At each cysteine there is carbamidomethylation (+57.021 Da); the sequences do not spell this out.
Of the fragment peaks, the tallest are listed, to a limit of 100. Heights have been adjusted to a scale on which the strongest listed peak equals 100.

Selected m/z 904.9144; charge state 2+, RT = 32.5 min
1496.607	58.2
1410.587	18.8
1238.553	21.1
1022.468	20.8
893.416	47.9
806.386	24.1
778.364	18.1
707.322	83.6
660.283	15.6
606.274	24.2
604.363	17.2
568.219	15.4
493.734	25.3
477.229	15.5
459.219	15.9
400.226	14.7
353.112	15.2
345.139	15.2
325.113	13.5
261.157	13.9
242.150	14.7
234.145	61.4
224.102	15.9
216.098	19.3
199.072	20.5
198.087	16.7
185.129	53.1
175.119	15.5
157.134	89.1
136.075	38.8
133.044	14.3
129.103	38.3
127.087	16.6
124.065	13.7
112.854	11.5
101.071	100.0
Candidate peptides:
1) ALQSGNSQ[+0.9840]ESVTEQDSK (confidence 75%)
2) ALQSGN[+0.9840]SQESVTEQDSK (confidence 15%)
3) ALQ[+0.9840]SGNSQESVTEQDSK (confidence 10%)
Neutral mass: 1807.814 Da
Peak identities (top candidate): [(101.071, "Q immonium"), (157.134, "a(2)"), (707.322, "y(6)"), (234.145, "y(2)"), (1496.607, "y(14)"), (185.129, "b(2)"), (893.416, "y(8)"), (129.103, "y(1)-H2O"), (606.274, "y(5)"), (806.386, "y(7)"), (1238.553, "y(11)"), (1022.468, "y(9)"), (216.098, "int QS"), (198.087, "int QS-H2O"), (459.219, "y(4)-H2O"), (477.229, "y(4)"), (242.150, "int LQ"), (400.226, "b(4)")]

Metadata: Species of origin: Homo sapiens. Recorded for this sample: material: breast tumour tissue (FFPE) spiked with super-SILAC mix. Fragmentation mode: HCD.